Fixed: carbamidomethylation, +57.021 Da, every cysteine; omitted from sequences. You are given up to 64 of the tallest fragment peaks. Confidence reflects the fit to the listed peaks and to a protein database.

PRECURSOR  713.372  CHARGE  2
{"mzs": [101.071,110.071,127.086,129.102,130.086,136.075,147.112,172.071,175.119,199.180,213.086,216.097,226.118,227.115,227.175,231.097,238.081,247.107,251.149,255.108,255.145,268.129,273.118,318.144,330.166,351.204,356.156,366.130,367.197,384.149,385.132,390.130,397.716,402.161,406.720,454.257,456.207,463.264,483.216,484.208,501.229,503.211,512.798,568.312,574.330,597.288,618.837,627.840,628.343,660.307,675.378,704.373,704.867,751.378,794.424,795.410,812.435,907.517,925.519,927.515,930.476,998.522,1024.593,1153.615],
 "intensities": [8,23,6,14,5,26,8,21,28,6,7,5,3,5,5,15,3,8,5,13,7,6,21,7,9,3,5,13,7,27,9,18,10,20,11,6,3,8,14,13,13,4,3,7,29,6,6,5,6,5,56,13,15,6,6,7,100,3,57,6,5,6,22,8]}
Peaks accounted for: 175.12 [y1]; 574.33 [y5]; 675.38 [y6]; 812.44 [y7]; 406.72 [y7²⁺]; 925.52 [y8]; 463.26 [y8²⁺]; 1024.59 [y9]; 512.80 [y9²⁺]; 627.84 [y11²⁺]; 172.07 [b2]; 273.12 [b3]; 402.16 [b4]; 501.23 [b5]; 751.38 [b7]; 794.42 [y7-H2O]; 795.41 [y7-NH3]; 397.72 [y7-H2O²⁺]; 907.52 [y8-H2O]; 454.26 [y8-H2O²⁺]; 568.31 [y10-H2O²⁺]; 618.84 [y11-H2O²⁺]; 255.11 [b3-H2O]; 384.15 [b4-H2O]; 385.13 [b4-NH3]; 483.22 [b5-H2O]; 484.21 [b5-NH3]; 597.29 [b6-NH3]; 704.37 [precursor-H2O²⁺]; 704.87 [precursor-NH3²⁺]; 213.09 [internal-TE-H2O]; 216.10 [internal-NT]; 231.10 [internal-TE]; 251.15 [internal-IH]; 330.17 [internal-TEV]; 101.07 [imm. Q]; 110.07 [imm. H]; 628.34 [y11²⁺+i]
Best match: GNTEVIHTGTLQR
Confidence: very strong, 99%
Mods: none | Molecular formula: C59H100N20O21 | Stretches of unproven order: G1-N2, G9-Q12

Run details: Sample organism: Homo sapiens. The method of fragmentation was HCD.